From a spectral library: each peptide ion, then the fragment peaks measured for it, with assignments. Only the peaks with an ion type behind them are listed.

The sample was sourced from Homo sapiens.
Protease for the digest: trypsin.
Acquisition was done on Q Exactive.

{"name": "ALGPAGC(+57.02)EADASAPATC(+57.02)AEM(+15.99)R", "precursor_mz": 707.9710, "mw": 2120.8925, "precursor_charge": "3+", "mz_values": [141.102, 169.096, 175.118, 242.149, 270.144, 322.154, 410.241, 522.231, 682.260, 719.313, 756.328, 783.308, 790.349, 827.376, 854.342, 887.401, 933.390, 942.400, 951.399, 1013.422, 1022.435, 1082.447, 1153.487, 1171.503], "intensity_values": [47, 58, 29, 21, 34, 25, 46, 36, 85, 123, 62, 197, 66, 62, 111, 558, 144, 170, 999, 43, 36, 177, 45, 59], "assignment": ["internal PA-CO", "internal PA", "y1", "b3", "internal PAT", "y2", "b5", "y4", "y5", "y6-CH4SO", "b8", "y6", "y7-CH4SO", "b9", "y7", "y8-CH4SO", "y8-H2O", "b10", "y8", "b11", "y9", "b12-H2O", "b13-H2O", "b13"]}
P(correct): 99%